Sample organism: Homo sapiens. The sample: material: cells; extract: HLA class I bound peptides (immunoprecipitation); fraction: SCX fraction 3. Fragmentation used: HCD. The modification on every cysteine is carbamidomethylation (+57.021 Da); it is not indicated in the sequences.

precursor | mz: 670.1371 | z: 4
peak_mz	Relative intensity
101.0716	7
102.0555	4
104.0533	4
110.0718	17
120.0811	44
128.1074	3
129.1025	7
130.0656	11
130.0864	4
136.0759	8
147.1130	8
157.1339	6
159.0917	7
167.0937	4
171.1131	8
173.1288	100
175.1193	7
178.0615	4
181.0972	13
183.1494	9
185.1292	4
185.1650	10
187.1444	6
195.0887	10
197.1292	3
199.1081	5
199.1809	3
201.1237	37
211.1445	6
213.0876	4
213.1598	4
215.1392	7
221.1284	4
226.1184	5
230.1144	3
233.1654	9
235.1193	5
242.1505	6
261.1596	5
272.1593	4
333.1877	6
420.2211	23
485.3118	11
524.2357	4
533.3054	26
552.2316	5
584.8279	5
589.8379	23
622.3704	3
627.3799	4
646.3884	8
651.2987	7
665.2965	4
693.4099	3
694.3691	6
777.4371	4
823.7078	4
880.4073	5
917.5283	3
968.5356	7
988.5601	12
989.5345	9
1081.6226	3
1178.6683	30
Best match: SLAGLAPHITLNPTIPLFQAHPQLK
Match confidence: good, 90%
Molecular formula: C125H201N33O32
Theoretical neutral mass: 2676.5115 Da
Error: +2.9 ppm
Source protein: CCR4-NOT transcription complex subunit 1 (CNOT1, A5YKK6)
Location: 1366-1390
Protein's organism: Homo sapiens
Order taken from the database: S1-L2, G4-T14, F18-Q19, P22-L24
Identified fragments:
173.13 a2
120.08 imm(F)
201.12 b2
1178.67 y10
589.84 y10^2+
110.07 imm(H)
181.10 PT-H2O internal
485.31 y4
233.17 LF-CO internal
183.15 IP-CO internal
171.11 GL internal
646.39 y11^2+
147.11 y1
968.54 y8
101.07 imm(Q)
129.10 y1-H2O
215.14 IT internal
187.14 IT-CO internal
211.14 IP internal
694.37 PLFQAH internal
157.13 LA-CO internal
242.15 QL internal
226.12 PQ internal
235.12 PH internal
261.16 LF internal
199.11 PT internal
130.09 y1-NH3
185.13 LA internal
272.16 b3
622.37 y5
693.41 y6
197.13 IT-H2O internal
1081.62 y9